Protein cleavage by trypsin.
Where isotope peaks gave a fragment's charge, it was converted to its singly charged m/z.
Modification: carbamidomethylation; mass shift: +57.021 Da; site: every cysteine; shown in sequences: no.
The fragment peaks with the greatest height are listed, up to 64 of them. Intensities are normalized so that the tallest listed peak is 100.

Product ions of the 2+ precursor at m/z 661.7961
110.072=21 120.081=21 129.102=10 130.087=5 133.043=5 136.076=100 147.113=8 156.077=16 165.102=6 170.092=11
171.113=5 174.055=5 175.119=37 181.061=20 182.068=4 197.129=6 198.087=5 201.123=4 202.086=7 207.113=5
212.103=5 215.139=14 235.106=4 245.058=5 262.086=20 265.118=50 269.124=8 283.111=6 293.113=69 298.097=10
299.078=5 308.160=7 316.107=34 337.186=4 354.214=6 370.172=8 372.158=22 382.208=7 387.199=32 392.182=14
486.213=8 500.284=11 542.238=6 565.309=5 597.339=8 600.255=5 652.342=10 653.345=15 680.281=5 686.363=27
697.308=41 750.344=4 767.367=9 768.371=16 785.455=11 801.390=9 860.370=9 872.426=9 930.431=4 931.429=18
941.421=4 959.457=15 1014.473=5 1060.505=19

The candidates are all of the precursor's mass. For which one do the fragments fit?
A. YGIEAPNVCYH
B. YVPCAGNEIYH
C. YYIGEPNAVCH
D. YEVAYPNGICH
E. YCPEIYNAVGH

D.

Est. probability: 99%
Fragment matches:
110.072  imm H
133.043  imm C(cam)
136.076  imm Y
156.077  y1
171.113  VA internal
207.113  AY-CO internal
212.103  PN internal
235.106  AY internal
265.118  a2
269.124  PNG internal
293.113  b2
298.097  y2-H2O
316.107  y2
382.208  PNGI internal
392.182  b3
486.213  y4
542.238  PNGIC internal
600.255  y5
680.281  y6-NH3
697.308  y6
860.370  y7